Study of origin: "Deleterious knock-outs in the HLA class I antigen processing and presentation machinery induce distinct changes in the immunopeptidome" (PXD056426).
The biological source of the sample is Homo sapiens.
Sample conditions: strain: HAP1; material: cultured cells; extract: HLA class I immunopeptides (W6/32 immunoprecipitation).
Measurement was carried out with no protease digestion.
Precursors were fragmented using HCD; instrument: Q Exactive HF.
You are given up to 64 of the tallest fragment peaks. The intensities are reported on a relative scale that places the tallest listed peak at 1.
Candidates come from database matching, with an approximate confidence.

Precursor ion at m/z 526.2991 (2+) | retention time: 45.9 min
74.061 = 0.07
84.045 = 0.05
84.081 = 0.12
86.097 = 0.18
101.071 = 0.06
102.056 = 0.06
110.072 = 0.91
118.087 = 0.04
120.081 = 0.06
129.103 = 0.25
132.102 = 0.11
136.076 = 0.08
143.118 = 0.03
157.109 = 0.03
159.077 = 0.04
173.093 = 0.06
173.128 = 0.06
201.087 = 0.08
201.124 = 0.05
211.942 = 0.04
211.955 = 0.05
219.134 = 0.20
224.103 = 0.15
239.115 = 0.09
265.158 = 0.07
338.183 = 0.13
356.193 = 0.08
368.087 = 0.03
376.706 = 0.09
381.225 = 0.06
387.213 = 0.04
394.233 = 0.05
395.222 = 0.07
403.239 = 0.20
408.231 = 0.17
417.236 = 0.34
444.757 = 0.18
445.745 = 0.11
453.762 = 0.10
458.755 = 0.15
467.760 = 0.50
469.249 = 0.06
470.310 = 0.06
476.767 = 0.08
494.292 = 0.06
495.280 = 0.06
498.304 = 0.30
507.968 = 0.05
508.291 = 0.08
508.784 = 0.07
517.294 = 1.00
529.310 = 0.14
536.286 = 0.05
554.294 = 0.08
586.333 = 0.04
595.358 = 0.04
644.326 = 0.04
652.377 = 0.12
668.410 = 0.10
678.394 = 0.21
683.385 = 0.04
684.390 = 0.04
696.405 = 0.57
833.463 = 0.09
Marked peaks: 118.09 -> y1 +V | 219.13 -> y2 +T | 356.19 -> y3 +H | 554.29 -> y5 +PT | 498.30 -> b4 | 595.36 -> b5 +P | 696.41 -> b6 +T | 833.46 -> b7 +H | 417.24 -> b7^2 | 467.76 -> b8^2 +T | 201.12 -> y2-H2O | 338.18 -> y3-H2O | 536.29 -> y5-H2O | 678.39 -> b6-H2O | 408.23 -> b7-H2O^2 | 458.76 -> b8-H2O^2 | 470.31 -> a4 | 668.41 -> a6 | 517.29 -> precursor-H2O^2 | 239.12 -> TH internal | 74.06 -> immonium T | 84.05 -> immonium E-H2O | 86.10 -> immonium L/I | 102.06 -> immonium E | 110.07 -> immonium H
Ranked matches:
1. REVIPTHTV (99%)
Molecular formula: C46H78N14O14; Precursor error: +1.4 ppm; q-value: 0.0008; Taxon: Homo sapiens; Precursor neutral mass: 1050.584 Da; Order not fixed by the main ion series: R1-I4